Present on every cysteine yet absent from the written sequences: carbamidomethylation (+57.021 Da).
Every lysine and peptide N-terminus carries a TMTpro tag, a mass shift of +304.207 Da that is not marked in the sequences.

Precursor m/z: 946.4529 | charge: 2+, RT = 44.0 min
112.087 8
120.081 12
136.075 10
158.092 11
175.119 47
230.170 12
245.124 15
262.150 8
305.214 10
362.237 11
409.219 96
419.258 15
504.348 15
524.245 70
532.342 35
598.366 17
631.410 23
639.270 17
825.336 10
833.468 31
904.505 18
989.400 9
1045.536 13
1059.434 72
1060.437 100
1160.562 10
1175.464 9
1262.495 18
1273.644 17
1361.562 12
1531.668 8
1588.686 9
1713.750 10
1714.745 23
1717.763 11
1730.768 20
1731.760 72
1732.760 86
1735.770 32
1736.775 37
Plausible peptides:
* GGLVSDAYGEDDFSR | 99%
Modified residues: only the fixed ones; Formula: C75[13C]7H123N19[15N]2O30; Monoisotopic mass: 1890.8920 Da; Precursor mass error: -0.4 ppm; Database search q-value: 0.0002; Protein match: SAP30-binding protein (SAP30BP, Q9UHR5); Location: 39-53
Marked peaks:
- 112.087: imm R-NH3
- 120.081: imm F
- 136.075: imm Y
- 158.092: y1-NH3
- 175.119: y1
- 245.124: y2-NH3
- 262.150: y2
- 305.214: intact tag
- 362.237: b1
- 409.219: y3
- 419.258: b2
- 504.348: a3
- 524.245: y4
- 532.342: b3
- 631.410: b4
- 639.270: y5
- 825.336: y7
- 833.468: b6
- 904.505: b7
- 1059.434: y9

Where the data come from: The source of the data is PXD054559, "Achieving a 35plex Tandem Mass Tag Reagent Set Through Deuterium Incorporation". The sample derives from Homo sapiens. The study extends TMTpro isobaric tagging to a 35-plex set by adding deuterium-containing reporter variants, normalising non-deuterated and deuterated channels as separate sub-plexes joined by a bridge channel. The approach was applied to compare protein expression between human cell lines and to a cysteine chemoproteomics experiment for compounds binding Pin1 cysteine-113. Experimental condition: material: cells. Enzymatic digestion was performed using trypsin. Precursor fragmentation: HCD.